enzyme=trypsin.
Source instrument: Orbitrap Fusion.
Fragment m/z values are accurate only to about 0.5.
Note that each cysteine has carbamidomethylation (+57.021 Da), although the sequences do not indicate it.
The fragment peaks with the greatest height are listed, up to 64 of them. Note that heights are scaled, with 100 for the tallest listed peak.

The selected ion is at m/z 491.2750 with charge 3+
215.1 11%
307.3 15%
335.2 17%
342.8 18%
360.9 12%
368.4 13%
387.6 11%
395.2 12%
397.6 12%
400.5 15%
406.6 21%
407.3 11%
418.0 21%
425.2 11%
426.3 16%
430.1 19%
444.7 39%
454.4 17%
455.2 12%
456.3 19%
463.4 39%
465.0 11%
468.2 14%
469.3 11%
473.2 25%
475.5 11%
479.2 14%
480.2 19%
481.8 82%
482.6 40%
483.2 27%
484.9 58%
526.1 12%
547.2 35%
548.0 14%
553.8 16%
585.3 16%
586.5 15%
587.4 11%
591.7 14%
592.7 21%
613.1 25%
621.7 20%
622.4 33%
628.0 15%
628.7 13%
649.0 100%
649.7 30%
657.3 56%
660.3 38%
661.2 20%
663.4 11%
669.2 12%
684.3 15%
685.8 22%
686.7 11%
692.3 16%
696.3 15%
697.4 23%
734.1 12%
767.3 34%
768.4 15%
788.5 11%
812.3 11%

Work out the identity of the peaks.
418.0 y4, 547.2 y5, 660.3 y6, 430.1 y8++, 613.1 b6, 307.3 b6++, 684.3 b7, 342.8 b7++, 812.3 b8, 406.6 b8++, 463.4 b9++, 628.0 b12++ or y12-H2O++, 663.4 b13++ or y13-H2O++, 661.2 y6 M+1

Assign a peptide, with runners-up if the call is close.
* KATQLAAQLEAEAK - almost certain

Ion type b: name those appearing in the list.
b6, b7, b8 and b9.

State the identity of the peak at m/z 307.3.
Ion b6++ is the peak at m/z 307.3: the first 6 residues (KATQLA), charge 2+.